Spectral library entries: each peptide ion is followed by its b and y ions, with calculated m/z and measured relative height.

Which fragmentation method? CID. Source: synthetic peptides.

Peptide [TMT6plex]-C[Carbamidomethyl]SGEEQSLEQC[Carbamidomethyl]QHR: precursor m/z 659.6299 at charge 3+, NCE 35
[300.6372:3] = y4++
[312.1779:24] = y2
[364.6665:11] = y5++
[390.2009:10] = b1
[429.1878:14] = y6++
[440.2365:24] = y3
[477.2329:22] = b2
[485.7298:28] = y7++
[529.2458:24] = y8++
[534.2543:26] = b3
[593.2751:9] = y9++
[600.2671:63] = y4
[663.2969:38] = b4
[722.3177:1] = y11++
[728.3257:78] = y5
[750.8284:3] = y12++
[792.3395:66] = b5
[794.3444:6] = y13++
[857.3683:100] = y6
[901.8854:25] = b13++
[920.3981:40] = b6
[970.4523:28] = y7
[1007.4301:37] = b7
[1057.4844:26] = y8
[1120.5142:17] = b8
[1185.5430:2] = y9
[1249.5568:17] = b9
[1377.6154:5] = b10
[1665.7046:1] = b12

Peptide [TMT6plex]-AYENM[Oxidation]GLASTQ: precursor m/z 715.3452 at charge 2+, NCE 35
[248.1241:11] = y2
[301.2073:2] = b1
[335.1561:14] = y3
[406.1932:13] = y4
[464.2707:3] = b2
[519.2773:1] = y5
[576.2988:6] = y6
[593.3132:7] = b3
[707.3562:4] = b4
[723.3342:2] = y7
[837.3771:6] = y8
[854.3916:10] = b5
[911.4130:8] = b6
[966.4197:3] = y9
[1024.4971:51] = b7
[1095.5342:100] = b8
[1129.4830:2] = y10
[1182.5663:35] = b9
[1283.6139:23] = b10

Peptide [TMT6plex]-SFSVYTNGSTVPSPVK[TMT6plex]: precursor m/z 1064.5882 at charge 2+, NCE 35
[317.2022:1] = b1
[376.2757:13] = y1
[464.2707:4] = b2
[551.3027:11] = b3
[572.3969:29] = y3
[650.3711:16] = b4
[659.4290:5] = y4
[756.4817:100] = y5
[813.4344:16] = b5
[855.5501:11] = y6
[914.4821:9] = b6
[956.5978:7] = y7
[1028.5250:9] = b7
[1043.6299:4] = y8
[1085.5465:5] = b8
[1100.6512:9] = y9
[1172.5785:9] = b9
[1214.6942:8] = y10
[1273.6262:13] = b10
[1315.7419:11] = y11
[1372.6946:32] = b11
[1478.8052:12] = y12
[1556.7794:5] = b13
[1577.8737:2] = y13
[1664.9056:2] = y14
[1752.9006:4] = b15

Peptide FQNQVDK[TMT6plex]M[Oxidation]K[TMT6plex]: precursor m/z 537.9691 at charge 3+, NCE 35
[276.1343:15] = b2
[376.2757:7] = y1
[390.1772:2] = b3
[440.7881:11] = y3++
[498.3016:33] = y4++
[518.2358:7] = b4
[523.3112:14] = y2
[547.8358:27] = y5++
[611.8651:15] = y6++
[617.3042:7] = b5
[618.8159:5] = b8++
[668.8866:100] = y7++
[732.3311:3] = b6
[732.9159:2] = y8++

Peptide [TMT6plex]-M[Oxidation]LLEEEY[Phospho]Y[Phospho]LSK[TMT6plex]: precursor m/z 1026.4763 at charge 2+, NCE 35
[376.2757:74] = y1
[377.2056:40] = b1
[463.3078:63] = y2
[490.2897:42] = b2
[576.3918:34] = y3
[603.3737:84] = b3
[660.7718:6] = y7++
[732.4163:100] = b4
[819.4215:37] = y4
[861.4589:72] = b5
[990.5015:95] = b6
[1062.4512:43] = y5
[1191.4938:4] = y6
[1233.5311:12] = b7
[1320.5364:8] = y7
[1449.5790:12] = y8
[1476.5608:8] = b8
[1562.6630:66] = y9
[1589.6449:32] = b9
[1675.7471:50] = y10
[1676.6769:38] = b10

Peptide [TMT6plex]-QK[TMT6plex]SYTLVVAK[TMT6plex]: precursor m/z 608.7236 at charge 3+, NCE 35
[273.6943:1] = y3++
[358.2288:3] = b1
[376.2757:19] = y1
[401.7630:7] = b3++
[430.2943:4] = y6++
[447.3128:35] = y2
[483.2946:11] = b4++
[511.8260:6] = y7++
[533.8185:51] = b5++
[546.3813:53] = y3
[555.3420:3] = y8++
[590.3605:75] = b6++
[639.8947:100] = b7++
[645.4497:24] = y4
[689.4290:43] = b8++
[715.4867:1] = b2
[724.9475:15] = b9++
[733.9709:10] = y9++
[758.5338:11] = y5
[859.5814:11] = y6
[965.5820:2] = b4
[1022.6448:1] = y7
[1278.7822:2] = b7
[1377.8506:1] = b8

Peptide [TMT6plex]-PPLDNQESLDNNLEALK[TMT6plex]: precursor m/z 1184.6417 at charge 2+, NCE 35
[376.2757:17] = y1
[489.3598:16] = y2
[537.3598:7] = b3
[560.3969:26] = y3
[573.3218:1] = y8++
[652.3867:100] = b4
[689.4395:11] = y4
[766.4297:9] = b5
[802.5236:9] = y5
[894.4882:8] = b6
[916.5665:10] = y6
[973.0074:1] = y15++
[1021.5338:1] = y16++
[1023.5308:26] = b7
[1030.6094:79] = y7
[1110.5629:13] = b8
[1145.6364:17] = y8
[1223.6470:12] = b9
[1258.7205:9] = y9
[1338.6738:83] = b10
[1345.7524:24] = y10
[1452.7168:8] = b11
[1474.7950:10] = y11
[1566.7598:8] = b12
[1602.8536:5] = y12
[1679.8438:12] = b13
[1716.8966:72] = y13
[1808.8864:24] = b14
[1831.9235:5] = y14
[1879.9235:15] = b15
[1945.0076:1] = y15
[1993.0076:22] = b16

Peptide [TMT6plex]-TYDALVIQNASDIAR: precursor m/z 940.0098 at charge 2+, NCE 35
[331.2179:6] = b1
[359.2401:21] = y3
[474.2671:2] = y4
[494.2812:8] = b2
[543.7988:1] = y10++
[561.2991:9] = y5
[609.3082:95] = b3
[632.3362:5] = y6
[680.3453:22] = b4
[746.3792:13] = y7
[793.4293:37] = b5
[874.4377:21] = y8
[892.4977:46] = b6
[987.5218:36] = y9
[1005.5818:23] = b7
[1086.5902:29] = y10
[1133.6404:12] = b8
[1199.6743:15] = y11
[1247.6833:5] = b9
[1270.7114:100] = y12
[1318.7205:7] = b10
[1385.7383:14] = y13
[1405.7524:2] = b11
[1520.7794:24] = b12
[1548.8016:13] = y14
[1633.8635:3] = b13
[1704.9006:8] = b14

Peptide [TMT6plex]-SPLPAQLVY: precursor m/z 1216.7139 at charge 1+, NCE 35
[527.3391:33] = b3
[624.3918:1] = b4
[690.3821:12] = y6
[695.4290:13] = b5
[823.4875:44] = b6
[900.5189:22] = y8
[936.5716:68] = b7
[1035.6400:100] = b8

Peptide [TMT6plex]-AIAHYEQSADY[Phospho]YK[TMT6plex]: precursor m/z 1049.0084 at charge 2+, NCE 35
[301.2073:7] = b1
[376.2757:25] = y1
[414.2914:34] = b2
[457.7503:2] = b6++
[485.3285:47] = b3
[521.7796:3] = b7++
[539.3391:21] = y2
[592.2653:3] = y7++
[622.3874:43] = b4
[658.3276:2] = b10++
[738.3183:3] = y9++
[779.8425:1] = b11++
[782.3687:100] = y3
[785.4507:40] = b5
[806.8478:8] = y10++
[842.3663:10] = y11++
[861.3741:2] = b12++
[897.3957:25] = y4
[898.9083:20] = y12++
[914.4933:67] = b6
[968.4328:25] = y5
[1042.5519:3] = b7
[1055.4648:4] = y6
[1129.5840:12] = b8
[1183.5234:5] = y7
[1200.6211:7] = b9
[1312.5660:7] = y8
[1315.6479:93] = b10
[1475.6293:38] = y9
[1558.6776:11] = b11
[1612.6882:22] = y10
[1683.7253:24] = y11
[1721.7410:23] = b12
[1796.8094:7] = y12

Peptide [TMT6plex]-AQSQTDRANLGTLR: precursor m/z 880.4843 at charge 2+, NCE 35
[301.2073:5] = b1
[429.2659:10] = b2
[446.2722:3] = y4
[450.7723:3] = y8++
[508.2858:1] = y9++
[516.2979:4] = b3
[559.3562:5] = y5
[601.3098:3] = b9++
[644.3565:9] = b4
[657.8518:5] = b10++
[666.3549:3] = y12++
[673.3992:5] = y6
[686.3625:3] = b11++
[730.3842:2] = y13++
[736.8864:12] = b12++
[744.4363:34] = y7
[745.4042:14] = b5
[793.4284:22] = b13++
[860.4312:100] = b6
[900.5374:40] = y8
[1015.5643:1] = y9
[1016.5322:5] = b7
[1087.5693:2] = b8
[1116.6119:1] = y10
[1201.6123:4] = b9
[1314.6963:6] = b10
[1371.7178:1] = b11
[1472.7655:2] = b12
[1585.8496:12] = b13